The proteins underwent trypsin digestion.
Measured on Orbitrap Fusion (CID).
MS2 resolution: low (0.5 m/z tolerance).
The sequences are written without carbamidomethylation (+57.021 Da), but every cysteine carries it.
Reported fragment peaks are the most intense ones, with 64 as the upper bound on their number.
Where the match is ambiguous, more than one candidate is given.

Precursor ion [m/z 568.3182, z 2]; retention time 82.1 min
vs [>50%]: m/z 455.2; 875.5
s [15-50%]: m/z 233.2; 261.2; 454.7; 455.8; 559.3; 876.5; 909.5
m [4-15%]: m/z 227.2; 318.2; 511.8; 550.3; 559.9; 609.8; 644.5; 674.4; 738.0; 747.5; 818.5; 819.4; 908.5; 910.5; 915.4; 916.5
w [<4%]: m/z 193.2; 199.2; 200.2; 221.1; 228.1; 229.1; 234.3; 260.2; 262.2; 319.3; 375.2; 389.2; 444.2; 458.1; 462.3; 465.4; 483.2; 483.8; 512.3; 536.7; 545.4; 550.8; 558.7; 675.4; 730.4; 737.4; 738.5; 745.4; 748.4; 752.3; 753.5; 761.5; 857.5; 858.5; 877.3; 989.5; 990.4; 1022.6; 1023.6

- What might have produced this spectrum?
  LFGGSTEALLK - 0.99

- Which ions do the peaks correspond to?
  233.2 -> a2, 260.2 -> y2, 261.2 -> b2, 318.2 -> b3, 375.2 -> b4, 462.3 -> b5, 511.8 -> y10(2+), 545.4 -> b6-18, 559.3 -> precursor-18(2+), 745.4 -> b8-18, 761.5 -> y7, 818.5 -> y8, 819.4 -> y8 iso1, 857.5 -> y9-18, 875.5 -> y9, 989.5 -> b10, 990.4 -> b10 iso1, 1022.6 -> y10

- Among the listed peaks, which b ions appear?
  b2, b3, b4, b5 and b10.

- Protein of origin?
  Dienelactone hydrolase domain-containing protein (AB1Y20_001983, A0AB34J7K9), residues 168 to 178.

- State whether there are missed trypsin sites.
  No site was missed.